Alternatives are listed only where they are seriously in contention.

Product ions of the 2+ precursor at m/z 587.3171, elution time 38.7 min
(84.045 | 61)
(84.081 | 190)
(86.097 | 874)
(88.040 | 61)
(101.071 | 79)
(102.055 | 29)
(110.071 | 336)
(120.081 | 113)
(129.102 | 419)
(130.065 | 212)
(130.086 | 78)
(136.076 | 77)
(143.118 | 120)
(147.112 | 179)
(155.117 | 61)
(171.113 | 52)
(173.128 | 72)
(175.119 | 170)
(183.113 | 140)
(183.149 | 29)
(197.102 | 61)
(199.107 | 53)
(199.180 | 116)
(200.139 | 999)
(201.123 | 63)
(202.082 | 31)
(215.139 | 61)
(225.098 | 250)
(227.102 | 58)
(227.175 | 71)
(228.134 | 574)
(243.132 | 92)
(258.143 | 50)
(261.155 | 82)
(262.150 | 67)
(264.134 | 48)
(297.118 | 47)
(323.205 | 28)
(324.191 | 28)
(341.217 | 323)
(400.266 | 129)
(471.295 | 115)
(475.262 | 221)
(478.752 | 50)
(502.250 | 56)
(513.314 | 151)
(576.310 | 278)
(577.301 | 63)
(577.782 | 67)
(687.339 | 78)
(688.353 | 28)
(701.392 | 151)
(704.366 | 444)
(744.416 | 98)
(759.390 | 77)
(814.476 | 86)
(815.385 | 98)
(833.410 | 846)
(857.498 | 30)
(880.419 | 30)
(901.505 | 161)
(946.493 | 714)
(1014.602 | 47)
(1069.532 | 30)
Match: NLLEQTGGVSR (prob. 99%)
Chemical formula: C48H84N16O18; Calculated monoisotopic mass: 1172.6149 Da; Precursor error: +4.0 ppm; Intensity explained: 59%; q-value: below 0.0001; From protein: SHSP domain-containing protein (100114572, A0A7M7QS06); Residues: 53-63
Peaks accounted for:
(84.045 | 61) [imm. E-H2O]
(84.081 | 190) [unknown]
(86.097 | 874) [imm. L/I]
(88.040 | 61) [unknown]
(101.071 | 79) [imm. Q]
(102.055 | 29) [imm. E]
(110.071 | 336) [unknown]
(120.081 | 113) [unknown]
(129.102 | 419) [unknown]
(130.065 | 212) [unknown]
(130.086 | 78) [unknown]
(136.076 | 77) [unknown]
(143.118 | 120) [unknown]
(147.112 | 179) [unknown]
(155.117 | 61) [unknown]
(171.113 | 52) [unknown]
(173.128 | 72) [unknown]
(175.119 | 170) [y1]
(183.113 | 140) [unknown]
(183.149 | 29) [unknown]
(197.102 | 61) [unknown]
(199.107 | 53) [unknown]
(199.180 | 116) [int(LL-CO)]
(200.139 | 999) [a2]
(201.123 | 63) [unknown]
(202.082 | 31) [unknown]
(215.139 | 61) [int(LE-CO)]
(225.098 | 250) [unknown]
(227.102 | 58) [unknown]
(227.175 | 71) [int(LL)]
(228.134 | 574) [b2]
(243.132 | 92) [int(LE)]
(258.143 | 50) [unknown]
(261.155 | 82) [unknown]
(262.150 | 67) [y2]
(264.134 | 48) [unknown]
(297.118 | 47) [unknown]
(323.205 | 28) [b3-H2O]
(324.191 | 28) [b3-NH3]
(341.217 | 323) [b3]
(400.266 | 129) [unknown]
(471.295 | 115) [unknown]
(475.262 | 221) [y5]
(478.752 | 50) [unknown]
(502.250 | 56) [unknown]
(513.314 | 151) [unknown]
(576.310 | 278) [y6]
(577.301 | 63) [unknown]
(577.782 | 67) [unknown]
(687.339 | 78) [y7-NH3]
(688.353 | 28) [unknown]
(701.392 | 151) [unknown]
(704.366 | 444) [y7]
(744.416 | 98) [unknown]
(759.390 | 77) [unknown]
(814.476 | 86) [unknown]
(815.385 | 98) [unknown]
(833.410 | 846) [y8]
(857.498 | 30) [unknown]
(880.419 | 30) [unknown]
(901.505 | 161) [unknown]
(946.493 | 714) [y9]
(1014.602 | 47) [unknown]
(1069.532 | 30) [unknown]
Another precursor seems to contribute: KIVSSTGALSLDSVPKR/3 at m/z 586.68, with y3 (400.266); y6 (701.392); y7 (814.476); y8 (901.505)

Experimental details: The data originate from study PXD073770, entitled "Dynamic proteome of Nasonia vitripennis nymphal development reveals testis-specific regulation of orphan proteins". The sample originates from Nasonia vitripennis. Enzyme: trypsin. MS instrument: Q Exactive HF.